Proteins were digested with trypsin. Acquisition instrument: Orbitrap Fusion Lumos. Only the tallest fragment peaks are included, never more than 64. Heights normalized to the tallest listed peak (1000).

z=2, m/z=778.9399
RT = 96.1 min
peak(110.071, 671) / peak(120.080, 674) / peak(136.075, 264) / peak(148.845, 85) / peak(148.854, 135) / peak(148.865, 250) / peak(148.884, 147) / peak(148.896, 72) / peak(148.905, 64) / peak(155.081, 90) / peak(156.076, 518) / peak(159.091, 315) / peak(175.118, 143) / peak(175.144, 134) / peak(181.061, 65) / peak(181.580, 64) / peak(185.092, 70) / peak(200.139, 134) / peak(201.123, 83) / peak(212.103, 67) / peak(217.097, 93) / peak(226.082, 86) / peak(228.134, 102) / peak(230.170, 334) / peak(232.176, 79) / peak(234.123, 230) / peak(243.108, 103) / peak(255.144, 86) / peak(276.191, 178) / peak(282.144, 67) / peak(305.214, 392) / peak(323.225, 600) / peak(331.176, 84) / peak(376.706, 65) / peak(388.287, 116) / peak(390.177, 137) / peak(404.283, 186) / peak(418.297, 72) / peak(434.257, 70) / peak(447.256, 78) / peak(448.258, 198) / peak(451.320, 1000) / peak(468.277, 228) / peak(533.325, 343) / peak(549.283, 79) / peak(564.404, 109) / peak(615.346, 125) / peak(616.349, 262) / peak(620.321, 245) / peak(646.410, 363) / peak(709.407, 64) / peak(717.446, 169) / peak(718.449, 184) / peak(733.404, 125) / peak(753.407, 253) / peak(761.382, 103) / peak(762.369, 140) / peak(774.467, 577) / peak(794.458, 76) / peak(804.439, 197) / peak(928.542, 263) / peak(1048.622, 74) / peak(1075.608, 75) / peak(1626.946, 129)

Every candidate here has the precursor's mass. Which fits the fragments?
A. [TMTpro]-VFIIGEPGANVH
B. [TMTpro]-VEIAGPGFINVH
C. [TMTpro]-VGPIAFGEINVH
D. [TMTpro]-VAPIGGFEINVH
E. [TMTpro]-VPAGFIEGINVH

The peptide is [TMTpro]-VEIAGPGFINVH (B). Matched b and y ions: 3 for A, 9 for B, 4 for C, 4 for D and 4 for E.

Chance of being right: 99%
Labelled peaks: {"110.071": "immonium H", "120.080": "immonium F", "156.076": "y1", "212.103": "internal GPG", "255.144": "y2", "305.214": "tag ion", "404.283": "b1", "533.325": "b2", "646.410": "b3", "717.446": "b4", "774.467": "b5", "928.542": "b7", "1075.608": "b8"}